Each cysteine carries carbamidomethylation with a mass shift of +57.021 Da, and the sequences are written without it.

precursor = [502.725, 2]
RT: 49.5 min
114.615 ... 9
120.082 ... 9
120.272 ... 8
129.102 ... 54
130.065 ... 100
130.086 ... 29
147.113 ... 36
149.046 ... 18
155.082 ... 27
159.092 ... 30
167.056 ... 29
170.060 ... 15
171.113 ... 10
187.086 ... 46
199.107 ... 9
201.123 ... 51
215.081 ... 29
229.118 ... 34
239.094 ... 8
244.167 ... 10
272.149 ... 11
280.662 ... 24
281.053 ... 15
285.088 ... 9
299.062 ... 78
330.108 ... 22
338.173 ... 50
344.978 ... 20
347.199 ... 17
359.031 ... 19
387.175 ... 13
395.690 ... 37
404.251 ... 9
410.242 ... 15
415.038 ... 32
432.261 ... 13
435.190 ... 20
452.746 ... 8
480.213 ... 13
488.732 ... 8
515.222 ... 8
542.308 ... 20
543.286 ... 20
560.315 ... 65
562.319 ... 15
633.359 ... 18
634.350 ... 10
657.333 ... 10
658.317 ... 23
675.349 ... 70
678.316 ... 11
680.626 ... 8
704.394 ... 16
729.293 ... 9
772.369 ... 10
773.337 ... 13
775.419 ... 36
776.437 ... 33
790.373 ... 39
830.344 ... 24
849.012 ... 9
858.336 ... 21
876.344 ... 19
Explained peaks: 147.113 -> y1 +K; 432.261 -> y3 +RE; 560.315 -> y4 +Q; 280.662 -> y4 2+; 675.349 -> y5 +D; 338.173 -> y5 2+; 790.373 -> y6 +D; 395.690 -> y6 2+; 215.081 -> b1 +(+27.99)-W; 330.108 -> b2 +D; 729.293 -> b5 +DQR; 858.336 -> b6 +E; 129.102 -> y1-H2O; 130.086 -> y1-NH3; 542.308 -> y4-H2O; 543.286 -> y4-NH3; 272.149 -> y4-NH3 2+; 657.333 -> y5-H2O; 658.317 -> y5-NH3; 772.369 -> y6-H2O; 773.337 -> y6-NH3; 387.175 -> y6-NH3 2+; 187.086 -> a1; 830.344 -> a6; 515.222 -> internal DDQR; 159.092 -> imm W
Best match: (+27.99)-WDDQREK (moderate, 70%)
Measured neutral mass: 1003.435 Da

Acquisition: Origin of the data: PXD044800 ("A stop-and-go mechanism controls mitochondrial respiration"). The origin of the sample is Saccharomyces cerevisiae. Conditions of this sample: material: mitochondria. Protein digestion was performed with trypsin. The mass spectrometer was Orbitrap Exploris 480.